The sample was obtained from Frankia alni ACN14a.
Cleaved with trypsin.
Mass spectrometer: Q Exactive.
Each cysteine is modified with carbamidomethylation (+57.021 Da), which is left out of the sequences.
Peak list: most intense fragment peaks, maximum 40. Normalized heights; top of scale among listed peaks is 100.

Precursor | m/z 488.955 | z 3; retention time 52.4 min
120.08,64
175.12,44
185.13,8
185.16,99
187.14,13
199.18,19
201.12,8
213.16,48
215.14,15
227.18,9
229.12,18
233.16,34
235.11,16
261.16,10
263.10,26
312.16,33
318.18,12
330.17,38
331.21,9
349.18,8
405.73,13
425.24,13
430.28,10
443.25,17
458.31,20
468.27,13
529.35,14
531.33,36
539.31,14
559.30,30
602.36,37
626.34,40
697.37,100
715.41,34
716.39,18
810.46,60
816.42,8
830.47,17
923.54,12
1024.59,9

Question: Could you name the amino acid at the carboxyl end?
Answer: The residue is arginine (R).

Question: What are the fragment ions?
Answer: 175.12 y1, 331.21 y3, 468.27 y4, 539.31 y5, 626.34 y6, 697.37 y7, 810.46 y8, 405.73 y8++, 923.54 y9, 1024.59 y10, 213.16 b2, 185.16 a2, 185.13 int. IA, 187.14 int. TL-CO, 199.18 int. LL-CO, 201.12 int. LD-CO, 215.14 int. TL, 227.18 int. LL, 229.12 int. LD, 312.16 int. LDT-H2O, 330.17 int. LDT, 443.25 int. LLDT

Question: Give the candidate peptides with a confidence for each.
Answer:
- VLLDTLIASAHGVR, probability 99%